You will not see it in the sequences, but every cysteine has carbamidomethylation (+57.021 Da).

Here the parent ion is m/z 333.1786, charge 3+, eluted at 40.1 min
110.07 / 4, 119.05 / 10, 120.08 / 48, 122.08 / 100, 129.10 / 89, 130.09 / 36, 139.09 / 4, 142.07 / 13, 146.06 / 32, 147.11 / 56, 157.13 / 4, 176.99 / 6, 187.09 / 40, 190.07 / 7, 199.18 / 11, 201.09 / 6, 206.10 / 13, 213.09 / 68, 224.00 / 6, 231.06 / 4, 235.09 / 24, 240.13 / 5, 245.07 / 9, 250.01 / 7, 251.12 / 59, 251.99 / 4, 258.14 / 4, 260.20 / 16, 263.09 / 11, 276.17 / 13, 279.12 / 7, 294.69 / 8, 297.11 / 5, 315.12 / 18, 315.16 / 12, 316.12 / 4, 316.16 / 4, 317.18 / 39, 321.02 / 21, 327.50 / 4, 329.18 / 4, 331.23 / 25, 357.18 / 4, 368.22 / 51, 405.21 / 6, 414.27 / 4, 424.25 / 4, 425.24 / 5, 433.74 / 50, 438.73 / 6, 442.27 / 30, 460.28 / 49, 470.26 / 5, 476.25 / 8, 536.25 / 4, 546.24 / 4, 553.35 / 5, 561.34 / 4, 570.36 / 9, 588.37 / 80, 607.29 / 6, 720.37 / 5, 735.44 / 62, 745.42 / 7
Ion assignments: y1+ (147.11), y2+ (260.20), y3+ (331.23), y4+ (460.28), y5+ (588.37), y5++ (294.69), y6+ (735.44), y6++ (368.22), y7++ (433.74), b2+ (263.09), y1-H2O+ (129.10), y1-NH3+ (130.09), y4-H2O+ (442.27), y5-H2O+ (570.36), a2+ (235.09), precursor-NH3+++ (327.50), internal EA (201.09), internal KE-H2O (240.13), internal MF-CO (251.12), internal KE (258.14), internal FK (276.17), internal MF (279.12), internal KEA (329.18), internal FKE (405.21), internal FKEA (476.25), internal MFKE (536.25), immonium F (120.08)
Plausible peptides: {"MMFKEALK": "near certain"}
PTMs: none; Calculated mass: 996.5136 Da; Mass error: +0.3 ppm; Intensity explained: 60%; Backbone bonds with an ion: 7 of 7; Source protein: Leucine--tRNA ligase, cytoplasmic (LARS1, Q9P2J5); Location: 815-822; Species: Homo sapiens; Measured neutral mass: 996.514 Da

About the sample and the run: Derived from Homo sapiens. The digesting enzyme was trypsin. Spectra were acquired by HCD fragmentation.